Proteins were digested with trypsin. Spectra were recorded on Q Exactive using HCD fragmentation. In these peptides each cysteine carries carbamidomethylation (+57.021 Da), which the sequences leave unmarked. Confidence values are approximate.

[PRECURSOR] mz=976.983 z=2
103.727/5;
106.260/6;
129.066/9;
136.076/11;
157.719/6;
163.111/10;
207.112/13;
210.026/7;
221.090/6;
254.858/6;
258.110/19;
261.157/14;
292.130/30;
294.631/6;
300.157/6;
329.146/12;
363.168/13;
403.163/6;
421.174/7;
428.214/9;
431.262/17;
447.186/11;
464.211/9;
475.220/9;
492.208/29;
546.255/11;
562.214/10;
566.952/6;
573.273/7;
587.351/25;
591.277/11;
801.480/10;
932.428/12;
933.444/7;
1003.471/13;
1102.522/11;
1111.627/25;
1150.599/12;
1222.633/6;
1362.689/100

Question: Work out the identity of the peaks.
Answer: 129.07 GA internal, 136.08 Y immonium, 207.11 a_2, 221.09 YG internal, 258.11 GAE internal, 261.16 y_2, 292.13 b_3, 300.16 AEV internal, 363.17 b_4, 421.17 YGAE internal, 431.26 y_4, 447.19 PDSF internal, 464.21 a_5, 492.21 b_5, 562.21 PDSFD internal, 573.27 b_6-18, 587.35 y_6, 591.28 b_6, 801.48 y_8, 1150.60 y_11, 1362.69 y_13

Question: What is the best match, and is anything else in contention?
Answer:
  AYGAEVPDSFDTLGVAVNK, probability 99%

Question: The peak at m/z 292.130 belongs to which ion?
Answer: The identity of the m/z 292.130 peak is b_3: the first 3 residues (AYG), charge 1+.

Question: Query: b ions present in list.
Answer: b3, b4, b5 and b6.

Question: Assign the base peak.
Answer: m/z 1362.689 is due to y_13, that is, the last 13 residues (PDSFDTLGVAVNK), charge 1+.

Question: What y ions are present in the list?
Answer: y2, y4, y6, y8, y11 and y13.